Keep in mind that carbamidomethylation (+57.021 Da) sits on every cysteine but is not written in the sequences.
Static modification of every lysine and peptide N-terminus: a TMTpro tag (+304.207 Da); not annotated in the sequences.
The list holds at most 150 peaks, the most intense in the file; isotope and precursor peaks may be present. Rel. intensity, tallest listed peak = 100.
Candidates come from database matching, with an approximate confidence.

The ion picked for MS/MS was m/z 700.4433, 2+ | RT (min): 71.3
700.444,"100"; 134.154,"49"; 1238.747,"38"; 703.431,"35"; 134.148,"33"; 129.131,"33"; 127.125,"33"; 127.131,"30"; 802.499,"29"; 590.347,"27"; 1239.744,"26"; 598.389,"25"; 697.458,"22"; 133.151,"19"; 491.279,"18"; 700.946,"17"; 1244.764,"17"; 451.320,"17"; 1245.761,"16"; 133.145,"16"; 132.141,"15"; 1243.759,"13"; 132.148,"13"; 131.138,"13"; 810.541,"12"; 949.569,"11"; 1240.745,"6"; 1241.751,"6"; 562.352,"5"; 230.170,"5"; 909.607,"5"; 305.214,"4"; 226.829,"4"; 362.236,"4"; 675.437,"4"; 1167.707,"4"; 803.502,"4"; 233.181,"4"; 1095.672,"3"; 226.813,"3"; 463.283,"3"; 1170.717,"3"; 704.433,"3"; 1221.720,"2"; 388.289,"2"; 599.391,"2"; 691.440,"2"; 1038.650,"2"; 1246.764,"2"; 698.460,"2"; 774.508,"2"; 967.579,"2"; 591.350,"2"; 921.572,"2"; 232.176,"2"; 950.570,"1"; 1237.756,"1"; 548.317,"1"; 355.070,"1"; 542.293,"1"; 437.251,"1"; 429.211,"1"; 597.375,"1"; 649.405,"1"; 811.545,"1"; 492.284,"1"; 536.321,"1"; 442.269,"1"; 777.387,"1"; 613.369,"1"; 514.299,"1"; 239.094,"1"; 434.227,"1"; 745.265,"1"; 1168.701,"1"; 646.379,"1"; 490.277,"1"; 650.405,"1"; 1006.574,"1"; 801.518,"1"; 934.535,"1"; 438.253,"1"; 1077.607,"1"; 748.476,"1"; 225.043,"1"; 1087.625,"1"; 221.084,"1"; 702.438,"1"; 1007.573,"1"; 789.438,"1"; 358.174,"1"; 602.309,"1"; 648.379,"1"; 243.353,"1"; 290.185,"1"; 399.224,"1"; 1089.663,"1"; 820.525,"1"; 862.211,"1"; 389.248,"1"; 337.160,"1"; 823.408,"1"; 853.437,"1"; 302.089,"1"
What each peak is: y1 +K = 451.320; y2 +F = 598.389; y3 +V = 697.458; y4 +I = 810.541; y5 +V = 909.607; y6 +E = 1038.650; b1 +G = 362.236; b2 +E = 491.279; b3 +V = 590.347; b4 +I = 703.431; b5 +V = 802.499; b6 +F = 949.569; a2 = 463.283; a3 = 562.352; a4 = 675.437; a5 = 774.508; a6 = 921.572; prec-18^2 = 691.440; prec^2 = 700.444; whole tag = 305.214; reporter ion = 127.125; reporter ion = 127.131; reporter ion = 129.131; reporter ion = 131.138; reporter ion = 132.141; reporter ion = 132.148; reporter ion = 133.145; reporter ion = 133.151; reporter ion = 134.148; reporter ion = 134.154; b2 13C = 492.284; b3 13C = 591.350; y2 13C = 599.391; y3 13C = 698.460; prec^2 13C = 700.946; b4 13C = 704.433; b5 13C = 803.502; y4 13C = 811.545; b6 13C = 950.570
What it could be: {"GEVIVFK": "99%"}
Matched intensity: 76%
Bonds covered: 6 of 6
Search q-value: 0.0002
Source protein: Signal peptidase I (lepB, Q6MPK1)
Taxon: Bdellovibrio bacteriovorus
Precursor neutral mass: 1398.872 Da
Stretches of unproven order: none

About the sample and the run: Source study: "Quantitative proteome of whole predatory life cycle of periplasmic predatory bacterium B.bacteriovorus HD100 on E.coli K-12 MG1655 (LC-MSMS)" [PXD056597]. Sample source (organism): Bdellovibrio bacteriovorus HD100. Experimental condition: strain: HD100 and K-12 MG1655; material: cell pellet; genotype: wild type; medium: Ca/HEPES buffer. Proteins were subjected to digestion with trypsin. The instrument used was Orbitrap Fusion Lumos.